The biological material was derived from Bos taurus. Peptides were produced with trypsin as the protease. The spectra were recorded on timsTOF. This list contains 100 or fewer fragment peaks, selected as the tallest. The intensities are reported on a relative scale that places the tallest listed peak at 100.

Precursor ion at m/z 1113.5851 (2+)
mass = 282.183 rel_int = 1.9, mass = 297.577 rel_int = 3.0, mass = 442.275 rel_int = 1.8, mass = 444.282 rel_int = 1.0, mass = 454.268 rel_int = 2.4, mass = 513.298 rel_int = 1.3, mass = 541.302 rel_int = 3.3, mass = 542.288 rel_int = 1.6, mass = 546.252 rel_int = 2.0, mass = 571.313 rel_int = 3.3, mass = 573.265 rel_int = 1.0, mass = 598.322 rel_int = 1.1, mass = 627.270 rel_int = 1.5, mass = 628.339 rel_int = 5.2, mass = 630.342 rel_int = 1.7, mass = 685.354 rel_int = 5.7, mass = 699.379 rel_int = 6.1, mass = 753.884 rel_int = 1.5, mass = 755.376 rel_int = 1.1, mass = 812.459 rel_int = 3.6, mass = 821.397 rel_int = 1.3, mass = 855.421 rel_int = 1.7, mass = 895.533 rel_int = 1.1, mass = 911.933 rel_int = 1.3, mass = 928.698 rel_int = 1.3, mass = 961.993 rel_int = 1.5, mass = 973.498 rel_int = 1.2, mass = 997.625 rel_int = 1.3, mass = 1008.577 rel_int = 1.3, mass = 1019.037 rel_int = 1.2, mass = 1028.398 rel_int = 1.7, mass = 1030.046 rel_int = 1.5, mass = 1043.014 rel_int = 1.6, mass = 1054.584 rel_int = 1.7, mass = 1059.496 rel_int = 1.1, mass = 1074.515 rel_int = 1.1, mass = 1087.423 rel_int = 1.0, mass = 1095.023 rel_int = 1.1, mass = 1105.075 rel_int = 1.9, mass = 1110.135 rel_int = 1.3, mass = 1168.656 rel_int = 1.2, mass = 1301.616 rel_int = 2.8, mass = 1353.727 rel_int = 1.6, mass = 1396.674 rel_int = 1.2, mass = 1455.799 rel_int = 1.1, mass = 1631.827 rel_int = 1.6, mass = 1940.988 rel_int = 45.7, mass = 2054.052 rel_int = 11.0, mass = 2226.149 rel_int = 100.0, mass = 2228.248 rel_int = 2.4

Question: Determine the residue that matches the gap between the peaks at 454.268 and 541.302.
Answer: Observed difference: 87.034. Matching residue: serine (S). Residue mass: 87.032.

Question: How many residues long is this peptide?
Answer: Length: 23 residues.

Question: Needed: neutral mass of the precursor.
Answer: The neutral mass is 2225.156 Da, from (m/z − 1.00728) × 2.

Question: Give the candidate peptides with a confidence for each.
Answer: TALPASGSSTGELELLAGEVPAR, probability 0.99

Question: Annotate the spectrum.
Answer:
  442.28 y(4)
  454.27 b(5)
  513.30 a(6)
  541.30 b(6)
  571.31 y(5)
  598.32 b(7)
  628.34 y(6)
  685.35 b(8)
  699.38 y(7)
  812.46 y(8)
  855.42 b(10)-H2O
  961.99 y(20)-H2O++
  1019.04 y(21)-NH3++
  1054.58 y(10)
  1059.50 b(12)
  1105.08 precursor-NH3++
  1301.62 b(14)
  1353.73 y(13)
  1396.67 b(15)-H2O
  1940.99 y(20)
  2054.05 y(21)
  2226.15 precursor

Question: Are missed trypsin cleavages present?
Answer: No missed sites.

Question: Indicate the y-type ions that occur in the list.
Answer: y4, y5, y6, y7, y8, y10, y13, y20 and y21.